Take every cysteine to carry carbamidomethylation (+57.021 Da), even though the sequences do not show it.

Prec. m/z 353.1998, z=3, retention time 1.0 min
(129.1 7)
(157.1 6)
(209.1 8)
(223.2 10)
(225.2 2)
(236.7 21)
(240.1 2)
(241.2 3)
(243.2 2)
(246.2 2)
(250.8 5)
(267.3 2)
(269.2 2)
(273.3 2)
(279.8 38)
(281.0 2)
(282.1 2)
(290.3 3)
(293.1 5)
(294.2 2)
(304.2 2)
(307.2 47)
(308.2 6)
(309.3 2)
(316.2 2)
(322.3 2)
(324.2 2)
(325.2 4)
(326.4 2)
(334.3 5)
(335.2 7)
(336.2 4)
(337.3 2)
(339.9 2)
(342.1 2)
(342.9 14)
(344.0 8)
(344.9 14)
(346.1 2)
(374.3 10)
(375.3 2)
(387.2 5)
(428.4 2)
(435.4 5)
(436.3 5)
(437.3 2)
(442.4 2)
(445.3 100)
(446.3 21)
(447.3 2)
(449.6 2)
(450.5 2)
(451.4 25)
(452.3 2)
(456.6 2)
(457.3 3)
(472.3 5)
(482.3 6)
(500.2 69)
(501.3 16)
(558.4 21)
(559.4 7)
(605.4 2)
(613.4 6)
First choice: GVDDILAQVK
Reliability: low
Other candidates: GVDDIIAQVK [low]
I/L variants: identical fragment masses.
Precursor neutral mass: 1056.578 Da
Assigned peaks (first sequence):
  445.3 y4
  500.2 b5
  307.2 b6^2
  279.8 y5^2
  451.4 y8^2
  446.3 y4 M+1
  558.4 y5
  501.3 b5 M+1
  342.9 b7^2
  223.2 y4^2
  374.3 y3
  559.4 y5 M+1
  613.4 b6
  157.1 b2
  482.3 b5-18
  387.2 b4
  246.2 y2
  375.3 y3 M+1

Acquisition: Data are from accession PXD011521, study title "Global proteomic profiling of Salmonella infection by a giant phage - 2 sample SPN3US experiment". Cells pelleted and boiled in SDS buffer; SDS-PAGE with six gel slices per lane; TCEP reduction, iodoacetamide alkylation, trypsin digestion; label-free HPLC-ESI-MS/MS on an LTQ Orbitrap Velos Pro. Protease for the digest: trypsin. Which instrument? LTQ Orbitrap Velos. Fragment masses are of low resolution, good to about 0.5 m/z.